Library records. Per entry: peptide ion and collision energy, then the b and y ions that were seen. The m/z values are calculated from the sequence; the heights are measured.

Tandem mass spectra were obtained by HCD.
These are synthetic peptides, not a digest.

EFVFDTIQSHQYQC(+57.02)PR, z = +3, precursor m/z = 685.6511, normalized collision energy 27
- 175.119(20) [y1]
- 272.172(40) [y2]
- 277.118(280) [b2]
- 362.166(30) [y5²⁺]
- 376.187(60) [b3]
- 432.202(50) [y3]
- 494.725(40) [y7²⁺]
- 538.241(60) [y8²⁺]
- 560.261(30) [y4]
- 602.270(100) [y9²⁺]
- 658.812(150) [y10²⁺]
- 709.336(370) [y11²⁺]
- 723.324(90) [y5]
- 766.849(670) [y12²⁺]
- 840.383(1000) [y13²⁺]
- 851.383(70) [y6]
- 889.918(430) [y14²⁺]
- 963.452(20) [y15²⁺]
- 988.442(60) [y7]
- 1075.474(70) [y8]
- 1203.532(60) [y9]
- 1204.563(30) [b10]

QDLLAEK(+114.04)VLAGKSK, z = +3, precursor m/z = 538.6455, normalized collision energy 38
- 147.113(470) [y1]
- 234.145(500) [y2]
- 244.093(270) [b2]
- 357.177(200) [b3]
- 362.240(100) [y3]
- 419.261(490) [y4]
- 490.298(970) [y5]
- 537.319(100) [y9²⁺]
- 572.838(180) [y10²⁺]
- 603.382(1000) [y6]
- 702.451(440) [y7]
- 944.589(110) [y8]
- 1073.631(100) [y9]
- 1144.668(100) [y10]

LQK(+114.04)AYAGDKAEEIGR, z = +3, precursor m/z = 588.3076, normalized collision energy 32
- 175.119(120) [y1]
- 232.140(130) [y2]
- 242.150(340) [b2]
- 345.224(240) [y3]
- 401.725(180) [y7²⁺]
- 459.238(60) [y8²⁺]
- 474.267(280) [y4]
- 484.288(220) [b3]
- 487.749(180) [y9²⁺]
- 523.267(350) [y10²⁺]
- 555.325(50) [b4]
- 603.310(610) [y5]
- 604.799(460) [y11²⁺]
- 640.318(920) [y12²⁺]
- 674.347(930) [y6]
- 761.386(1000) [y13²⁺]
- 802.442(290) [y7]
- 825.416(130) [y14²⁺]
- 917.469(90) [y8]
- 961.474(60) [b8]
- 974.490(400) [y9]
- 1045.527(350) [y10]
- 1208.591(210) [y11]
- 1279.628(110) [y12]

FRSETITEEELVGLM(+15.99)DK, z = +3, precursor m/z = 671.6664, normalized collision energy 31
- 147.113(40) [y1]
- 262.140(100) [y2]
- 304.177(10) [b2]
- 339.678(30) [y6²⁺]
- 409.175(160) [y3]
- 418.219(70) [b7²⁺]
- 482.740(40) [b8²⁺]
- 520.251(60) [b4]
- 522.259(160) [y4]
- 547.262(130) [b9²⁺]
- 579.281(1000) [y5]
- 611.783(110) [b10²⁺]
- 621.299(170) [b5]
- 668.325(30) [b11²⁺]
- 678.349(590) [y6]
- 734.383(420) [b6]
- 791.433(270) [y7]
- 835.431(210) [b7]
- 920.476(140) [y8]
- 964.473(290) [b8]
- 1049.518(100) [y9]
- 1093.516(200) [b9]
- 1178.561(40) [y10]
- 1222.559(460) [b10]
- 1279.609(20) [y11]
- 1335.643(130) [b11]

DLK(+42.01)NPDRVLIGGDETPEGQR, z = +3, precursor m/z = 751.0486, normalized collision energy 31
- 175.119(110) [y1]
- 229.118(110) [b2]
- 293.651(170) [y5²⁺]
- 344.175(30) [y6²⁺]
- 360.199(160) [y3]
- 399.224(380) [b3]
- 441.227(220) [b7²⁺]
- 489.242(30) [y4]
- 490.762(180) [b8²⁺]
- 547.304(100) [b9²⁺]
- 586.294(820) [y5]
- 687.342(280) [y6]
- 763.900(120) [y14²⁺]
- 816.385(270) [y7]
- 821.413(40) [y15²⁺]
- 869.940(990) [y16²⁺]
- 881.448(130) [b7]
- 926.961(1000) [y17²⁺]
- 931.412(50) [y8]
- 980.516(430) [b8]
- 988.433(280) [y9]
- 1012.014(370) [y18²⁺]
- 1045.454(960) [y10]
- 1093.600(570) [b9]
- 1158.539(370) [y11]
- 1206.684(220) [b10]

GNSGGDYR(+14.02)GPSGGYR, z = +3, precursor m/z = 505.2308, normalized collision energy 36
- 172.072(130) [b2]
- 175.119(80) [y1]
- 259.104(20) [b3]
- 318.659(10) [y6²⁺]
- 395.204(20) [y3]
- 432.228(40) [y8²⁺]
- 452.225(40) [y4]
- 513.759(1000) [y9²⁺]
- 539.257(60) [y5]
- 571.273(130) [y10²⁺]
- 599.784(280) [y11²⁺]
- 628.294(330) [y12²⁺]
- 636.310(60) [y6]
- 671.810(390) [y13²⁺]
- 693.331(210) [y7]